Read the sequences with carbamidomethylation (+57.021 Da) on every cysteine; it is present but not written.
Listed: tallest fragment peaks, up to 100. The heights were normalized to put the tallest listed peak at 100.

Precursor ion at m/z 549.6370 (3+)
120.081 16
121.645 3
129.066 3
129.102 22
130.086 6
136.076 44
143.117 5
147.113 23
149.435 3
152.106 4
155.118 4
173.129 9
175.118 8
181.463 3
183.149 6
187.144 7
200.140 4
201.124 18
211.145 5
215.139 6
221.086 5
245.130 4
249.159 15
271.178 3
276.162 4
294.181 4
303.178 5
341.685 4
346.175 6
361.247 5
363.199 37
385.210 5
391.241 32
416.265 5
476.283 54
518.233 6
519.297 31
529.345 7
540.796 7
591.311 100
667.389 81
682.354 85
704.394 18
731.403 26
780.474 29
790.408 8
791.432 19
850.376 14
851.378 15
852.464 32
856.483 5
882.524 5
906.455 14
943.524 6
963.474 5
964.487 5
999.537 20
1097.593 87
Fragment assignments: y1 +R (175.118), y2 +T (276.162), y3 +S (363.199), y4 +I (476.283), y5 +D (591.311), y6 +L (704.394), y7 +S (791.432), y8 +D (906.455), b8 (856.483), b9 +S (943.524), y3-NH3 (346.175)
Sequence: IKDLLSADSLDISTR
Certainty: 0.99
Chemical formula: C70H123N19O26
Precursor mass error: +0.3 ppm
Explained intensity: 27%
Protein's organism: Trichoplusia ni
Observed mass: 1645.889 Da
Order not shown by the fragments: I1-A7

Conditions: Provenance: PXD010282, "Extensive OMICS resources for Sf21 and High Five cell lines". Species in the dataset: Spodoptera frugiperda and Trichoplusia ni. Sample details: strain: High Five; material: cells; extract: tryptic peptides, high pH reversed-phase prefractionated; method: MaxQuant Andromeda peak list, HCD FTMS. Protease: trypsin. Peaks come from MaxQuant's processed lists, in which most multiply charged fragments are given as 1+.